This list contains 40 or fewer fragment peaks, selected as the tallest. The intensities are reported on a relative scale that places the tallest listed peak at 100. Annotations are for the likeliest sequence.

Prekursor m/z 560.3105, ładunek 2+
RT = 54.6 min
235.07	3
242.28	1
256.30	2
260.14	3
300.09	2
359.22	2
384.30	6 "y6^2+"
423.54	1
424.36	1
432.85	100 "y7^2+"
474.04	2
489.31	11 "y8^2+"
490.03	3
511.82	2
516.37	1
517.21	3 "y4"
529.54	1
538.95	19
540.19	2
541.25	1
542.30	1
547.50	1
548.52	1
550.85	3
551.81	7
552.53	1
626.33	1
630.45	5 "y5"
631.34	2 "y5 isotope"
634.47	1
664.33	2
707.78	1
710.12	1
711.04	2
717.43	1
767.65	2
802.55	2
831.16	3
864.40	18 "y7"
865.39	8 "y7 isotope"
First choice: [Carbamyl]-VIPHINMPR, probable
Formula: C49H82N16O12S; Error: +4.1 ppm; Matched intensity: 66%; Cleavages seen: 5 of 8; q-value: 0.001; From protein: Sulfur oxidation c-type cytochrome SoxX (BAE27_09490, A0A1E7YLZ6); Protein positions: 98-106; Organism: Acidithiobacillus caldus

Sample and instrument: Sampled organism(s): Acidithiobacillus caldus. Sample details: strain: DSM 8584; genome: GCF_000175575.2; setting: axenic continuous culture, 38 °C; medium: Mackintosh basal salt medium with 5 mM potassium tetrathionate, pH 2.0. The digest was prepared with trypsin. Tandem mass spectra were obtained on LTQ Orbitrap Elite by means of CID fragmentation. Expect fragment mass errors of up to 0.5 m/z.